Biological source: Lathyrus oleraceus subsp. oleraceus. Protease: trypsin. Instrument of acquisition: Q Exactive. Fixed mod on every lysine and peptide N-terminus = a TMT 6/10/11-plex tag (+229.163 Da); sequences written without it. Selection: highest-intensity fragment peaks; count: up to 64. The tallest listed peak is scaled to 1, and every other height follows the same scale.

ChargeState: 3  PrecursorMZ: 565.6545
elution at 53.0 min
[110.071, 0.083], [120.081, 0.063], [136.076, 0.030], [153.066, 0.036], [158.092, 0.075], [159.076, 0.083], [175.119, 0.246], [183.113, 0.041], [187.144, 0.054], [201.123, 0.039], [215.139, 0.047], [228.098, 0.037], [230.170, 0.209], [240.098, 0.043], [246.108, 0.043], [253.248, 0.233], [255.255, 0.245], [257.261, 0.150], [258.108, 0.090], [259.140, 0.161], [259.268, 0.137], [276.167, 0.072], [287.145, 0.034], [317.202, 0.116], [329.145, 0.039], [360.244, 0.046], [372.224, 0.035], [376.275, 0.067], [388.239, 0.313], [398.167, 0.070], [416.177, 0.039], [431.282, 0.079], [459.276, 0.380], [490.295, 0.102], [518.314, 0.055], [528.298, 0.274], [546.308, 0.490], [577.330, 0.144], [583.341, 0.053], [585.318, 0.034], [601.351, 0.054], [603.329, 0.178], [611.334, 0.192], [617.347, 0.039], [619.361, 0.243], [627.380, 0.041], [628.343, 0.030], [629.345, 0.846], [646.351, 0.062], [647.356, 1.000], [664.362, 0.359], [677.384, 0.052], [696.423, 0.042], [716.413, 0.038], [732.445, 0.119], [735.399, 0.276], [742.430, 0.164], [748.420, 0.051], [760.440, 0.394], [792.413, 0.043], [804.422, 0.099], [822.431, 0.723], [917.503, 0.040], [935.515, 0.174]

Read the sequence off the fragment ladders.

The uncharged mass of the precursor at m/z 565.6545 (3+) is 1693.942 Da.

From a start of water plus a proton (19.018), the y ions read from the C-terminal end:
y1 175.119: +156.101 = R
y2 276.167: +101.048 = T
y4 490.295: +214.128 = possibly L/I + T
y5 577.330: +87.035 = S
y6 664.362: +87.032 = S
y7 735.399: +71.037 = A
y8 822.431: +87.032 = S
y9 935.515: +113.084 = L/I
Taking the last y ion from MH+ leaves 759.43 = an open gap

b ladder, starting at 1.007 for a proton, read from the N-terminus:
b1 317.202: +316.195 = S with the terminal +229.16
b2 388.239: +71.037 = A
b3 459.276: +71.037 = A
b4 546.308: +87.032 = S
b5 647.356: +101.048 = T
b6 760.440: +113.084 = L/I

Putting the steps together: SAASTLLSASS(214.128 Da)TR. This is not a full sequence. Mass does not tell L from I, so L stands for either.

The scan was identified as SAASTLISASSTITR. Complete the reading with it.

214.128: TI, 214.132 by calculation
The peptide's calculated mass is 1693.941 Da.

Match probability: 0.99
Ions assigned: 647.36 [b5+], 629.35 [b5-H2O+], 822.43 [y8+], 546.31 [b4+], 760.44 [b6+], 459.28 [b3+], 664.36 [y6+], 388.24 [b2+], 735.40 [y7+], 528.30 [b4-H2O+], 175.12 [y1+], 619.36 [a5+], 230.17 [intact tag], 935.52 [y9+], 742.43 [b6-H2O+], 259.14 [y2-NH3+], 577.33 [y5+], 732.45 [a6+], 317.20 [b1+], 490.30 [y4+], 804.42 [y8-H2O+], 159.08 [internal AS], 431.28 [a3+], 158.09 [y1-NH3+], 276.17 [y2+], 646.35 [y6-H2O+], 518.31 [a4+], 187.14 [internal TL-CO], 215.14 [internal TL], 360.24 [a2+], 246.11 [internal SAS], 183.11 [internal IS-H2O], 917.50 [y9-H2O+], 201.12 [internal IS], 228.10 [internal SAS-H2O], 372.22 [y3-NH3+]